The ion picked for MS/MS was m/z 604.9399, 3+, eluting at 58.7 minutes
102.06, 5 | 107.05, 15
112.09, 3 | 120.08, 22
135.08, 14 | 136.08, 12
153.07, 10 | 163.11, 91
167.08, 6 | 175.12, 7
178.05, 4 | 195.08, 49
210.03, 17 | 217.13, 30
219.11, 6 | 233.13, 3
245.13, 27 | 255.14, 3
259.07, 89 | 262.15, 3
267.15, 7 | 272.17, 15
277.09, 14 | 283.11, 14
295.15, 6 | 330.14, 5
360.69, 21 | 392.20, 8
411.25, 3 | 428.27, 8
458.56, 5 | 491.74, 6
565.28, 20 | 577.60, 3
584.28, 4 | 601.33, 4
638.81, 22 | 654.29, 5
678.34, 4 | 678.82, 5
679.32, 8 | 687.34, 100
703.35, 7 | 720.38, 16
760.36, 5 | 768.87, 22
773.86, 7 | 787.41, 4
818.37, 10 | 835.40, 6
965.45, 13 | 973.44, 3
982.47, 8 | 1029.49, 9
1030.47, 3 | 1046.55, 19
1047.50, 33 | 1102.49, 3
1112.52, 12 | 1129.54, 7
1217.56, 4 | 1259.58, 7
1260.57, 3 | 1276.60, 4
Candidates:
  (ac)-SM(ox)YPFFFDYERPR - 99%
PTMs: acetylation on the N-terminus and oxidation on M2 | Formula: C86H113N19O23S | Calculated monoisotopic mass: 1811.7977 Da | Precursor error: +0.1 ppm | Intensity explained: 63% | Backbone bonds with an ion: 10 of 12 | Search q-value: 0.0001
What each peak is:
102.06, 5 a1+ | 107.05, 15 none
112.09, 3 R-NH3 immonium | 120.08, 22 F immonium
135.08, 14 none | 136.08, 12 Y immonium
153.07, 10 none | 163.11, 91 none
167.08, 6 none | 175.12, 7 y1+
178.05, 4 none | 195.08, 49 none
210.03, 17 none | 217.13, 30 internal PF-CO
219.11, 6 none | 233.13, 3 none
245.13, 27 internal PF | 255.14, 3 y2-NH3+
259.07, 89 b2-H2O+ | 262.15, 3 none
267.15, 7 internal FF-CO | 272.17, 15 y2+
277.09, 14 b2+ | 283.11, 14 none
295.15, 6 internal FF | 330.14, 5 none
360.69, 21 y5++ | 392.20, 8 internal PFF
411.25, 3 y3-NH3+ | 428.27, 8 y3+
458.56, 5 y10+++ | 491.74, 6 y7++
565.28, 20 y8++ | 577.60, 3 none
584.28, 4 none | 601.33, 4 none
638.81, 22 y9++ | 654.29, 5 internal PFFFD
678.34, 4 y10-H2O++ | 678.82, 5 y10-NH3++
679.32, 8 y10-NH3++ M+1 | 687.34, 100 y10++
703.35, 7 y5-NH3+ | 720.38, 16 y5+
760.36, 5 y11-NH3++ | 768.87, 22 y11++
773.86, 7 none | 787.41, 4 none
818.37, 10 y6-NH3+ | 835.40, 6 y6+
965.45, 13 y7-NH3+ | 973.44, 3 none
982.47, 8 y7+ | 1029.49, 9 none
1030.47, 3 none | 1046.55, 19 none
1047.50, 33 none | 1102.49, 3 none
1112.52, 12 y8-NH3+ | 1129.54, 7 y8+
1217.56, 4 none | 1259.58, 7 y9-NH3+
1260.57, 3 none | 1276.60, 4 y9+

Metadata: Digestion: trypsin. Measured on Q Exactive (HCD).